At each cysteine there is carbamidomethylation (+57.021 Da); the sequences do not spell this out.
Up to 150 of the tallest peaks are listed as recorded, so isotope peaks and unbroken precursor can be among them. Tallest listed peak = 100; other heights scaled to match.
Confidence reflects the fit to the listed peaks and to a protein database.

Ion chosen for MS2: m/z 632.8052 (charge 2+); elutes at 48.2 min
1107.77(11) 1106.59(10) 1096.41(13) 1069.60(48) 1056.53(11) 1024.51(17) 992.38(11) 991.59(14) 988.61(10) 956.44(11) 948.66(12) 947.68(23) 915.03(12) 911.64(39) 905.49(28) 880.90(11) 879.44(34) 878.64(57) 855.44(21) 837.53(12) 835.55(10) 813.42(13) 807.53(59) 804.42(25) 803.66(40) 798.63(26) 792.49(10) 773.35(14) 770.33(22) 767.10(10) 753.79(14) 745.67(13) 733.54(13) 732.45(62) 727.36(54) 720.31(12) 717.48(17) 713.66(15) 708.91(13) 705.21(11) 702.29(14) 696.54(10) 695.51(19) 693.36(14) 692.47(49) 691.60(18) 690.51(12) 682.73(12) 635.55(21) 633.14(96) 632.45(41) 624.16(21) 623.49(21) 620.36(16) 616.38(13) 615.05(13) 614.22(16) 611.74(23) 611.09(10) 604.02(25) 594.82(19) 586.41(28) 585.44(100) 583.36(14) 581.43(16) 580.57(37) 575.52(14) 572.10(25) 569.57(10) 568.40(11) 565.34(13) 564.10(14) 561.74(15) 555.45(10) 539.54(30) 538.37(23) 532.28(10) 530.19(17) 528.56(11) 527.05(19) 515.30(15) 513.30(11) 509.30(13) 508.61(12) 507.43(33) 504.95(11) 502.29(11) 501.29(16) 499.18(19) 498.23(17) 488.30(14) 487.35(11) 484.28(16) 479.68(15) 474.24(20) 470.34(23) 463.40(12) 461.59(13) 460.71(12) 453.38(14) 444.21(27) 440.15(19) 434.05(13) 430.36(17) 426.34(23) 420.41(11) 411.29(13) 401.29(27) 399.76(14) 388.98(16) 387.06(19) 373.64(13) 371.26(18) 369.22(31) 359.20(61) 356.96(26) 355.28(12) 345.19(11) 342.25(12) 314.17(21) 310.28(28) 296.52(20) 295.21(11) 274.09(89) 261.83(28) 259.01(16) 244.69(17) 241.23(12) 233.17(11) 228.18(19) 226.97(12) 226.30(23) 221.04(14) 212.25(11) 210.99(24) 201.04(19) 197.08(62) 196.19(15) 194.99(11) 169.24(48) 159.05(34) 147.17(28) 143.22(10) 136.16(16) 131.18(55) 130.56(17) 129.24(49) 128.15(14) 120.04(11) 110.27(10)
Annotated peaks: 274.09: b3 | 807.53: y7 | 878.64: y8 | 131.18: a2 | 727.36: b8 | 692.47: y6 | 129.24: y1-H2O | 159.05: b2 | 369.22: b4-H2O | 147.17: y1 | 310.28: y2 | 538.37: y4 | 635.55: y5 | 136.16: imm. Y | 693.36: y6 M+1 | 991.59: y9 | 1106.59: y10
Rank 1: SADLADGPDLYK [0.99]
Modifications: none
Monoisotopic mass: 1263.5983 Da
Precursor mass error: -1.9 ppm
Share of listed intensity explained: 20%
Backbone bonds with an ion: 9 of 11
Measured neutral mass: 1263.596 Da
Stretches of unproven order: S1-A2, D9-L10

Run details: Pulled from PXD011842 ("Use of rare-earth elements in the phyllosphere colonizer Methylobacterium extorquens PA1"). Sample species: Methylorubrum extorquens PA1. Experimental condition: strain: PA1; material: bacterial cells; setting: in planta (Arabidopsis thaliana phyllosphere). Cleaved with trypsin. Instrument: Orbitrap Fusion; fragmentation: HCD. The fragment scans are low resolution (about ±0.5 m/z).